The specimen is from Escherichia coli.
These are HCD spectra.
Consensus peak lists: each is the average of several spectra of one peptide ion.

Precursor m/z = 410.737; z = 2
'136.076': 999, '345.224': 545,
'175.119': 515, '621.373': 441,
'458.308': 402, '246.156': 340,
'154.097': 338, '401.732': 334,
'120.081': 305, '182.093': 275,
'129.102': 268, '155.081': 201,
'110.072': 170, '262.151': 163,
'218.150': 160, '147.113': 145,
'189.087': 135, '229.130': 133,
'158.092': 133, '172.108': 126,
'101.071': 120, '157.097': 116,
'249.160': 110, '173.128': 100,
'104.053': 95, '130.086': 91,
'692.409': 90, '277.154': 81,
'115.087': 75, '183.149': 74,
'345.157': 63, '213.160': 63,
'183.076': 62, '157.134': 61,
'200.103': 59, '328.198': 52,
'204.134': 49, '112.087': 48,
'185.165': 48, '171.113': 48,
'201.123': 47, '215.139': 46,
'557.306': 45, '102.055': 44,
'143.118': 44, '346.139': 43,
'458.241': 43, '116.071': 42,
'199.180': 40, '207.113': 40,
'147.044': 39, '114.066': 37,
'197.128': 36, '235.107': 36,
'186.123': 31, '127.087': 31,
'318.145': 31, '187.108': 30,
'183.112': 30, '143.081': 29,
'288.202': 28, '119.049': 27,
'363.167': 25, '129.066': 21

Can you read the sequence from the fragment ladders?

The neutral mass of the precursor (m/z 410.737, 2+) is 819.459 Da.

The y ions, taken from the C-terminus, build up from water plus a proton (19.018):
y1 175.119: +156.101 = R
y2 246.156: +71.037 = A
y3 345.224: +99.068 = V
y4 458.308: +113.084 = L/I
y5 621.373: +163.065 = Y
y6 692.409: +71.036 = A
What remains between the final y ion and the whole peptide (MH+)? 128.06 = Q

b ladder from the N-terminus, baseline proton = 1.007:
b2 200.103: +199.096 = a gap that could be A + Q
b3 363.167: +163.064 = Y

The matching peptide is QAYLVAR; 819.460 Da is its calculated mass. Note that the steps do not separate L from I.

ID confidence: 0.99
Peak identities:
- Y immonium, 136.076
- y3, 345.224
- y1, 175.119
- y5, 621.373
- y4, 458.308
- y2, 246.156
- parent-18^2, 401.732
- b2-18, 182.093
- y2-17, 229.130
- y1-17, 158.092
- a2, 172.108
- a1, 101.071
- int YL-28, 249.160
- y6, 692.409
- int YL, 277.154
- b3-18, 345.157
- int LV, 213.160
- b2-17, 183.076
- b2, 200.103
- y3-17, 328.198
- R-17 immonium, 112.087
- int LV-28, 185.165
- int VA, 171.113
- b5-18, 557.306
- int VA-28, 143.118
- b3-17, 346.139
- b4-18, 458.241
- int AY-28, 207.113
- int AY, 235.107
- b3, 363.167